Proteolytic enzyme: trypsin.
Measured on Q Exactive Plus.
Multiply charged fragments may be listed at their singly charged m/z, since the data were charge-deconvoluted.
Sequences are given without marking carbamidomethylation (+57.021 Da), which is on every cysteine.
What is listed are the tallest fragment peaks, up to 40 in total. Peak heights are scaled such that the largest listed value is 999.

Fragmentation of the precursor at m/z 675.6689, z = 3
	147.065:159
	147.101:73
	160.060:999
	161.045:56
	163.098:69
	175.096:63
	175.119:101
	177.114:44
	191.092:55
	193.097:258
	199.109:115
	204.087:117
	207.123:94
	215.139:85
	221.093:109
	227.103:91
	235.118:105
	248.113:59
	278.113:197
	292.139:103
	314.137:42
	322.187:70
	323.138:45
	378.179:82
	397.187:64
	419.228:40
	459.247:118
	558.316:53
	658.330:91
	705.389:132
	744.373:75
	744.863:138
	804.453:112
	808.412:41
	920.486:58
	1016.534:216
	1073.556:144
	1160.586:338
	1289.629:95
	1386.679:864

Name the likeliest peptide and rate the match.
* GYGFITPESGPDVFVHFR: 0.99

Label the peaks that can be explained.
{"y12+": 1386.679, "y10+": 1160.586, "a2+": 193.097, "y8+": 1016.534, "b3+": 278.113, "y9+": 1073.556, "y5+": 705.389, "y3+": 459.247, "internal TP": 199.109, "y6+": 804.453, "b2+": 221.093, "y1+": 175.119, "y11+": 1289.629, "internal PE": 227.103, "internal IT": 215.139, "y13++": 744.373, "y2+": 322.187, "y4+": 558.316, "internal PES": 314.137, "internal GFIT": 419.228}

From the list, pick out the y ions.
y1, y2, y3, y4, y5, y6, y8, y9, y10, y11, y12 and y13.

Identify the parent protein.
Cold shock domain-containing protein (cspA_2, A0A241XNK5), residues 16 to 33; the same sequence is also encoded elsewhere (other genes: 1).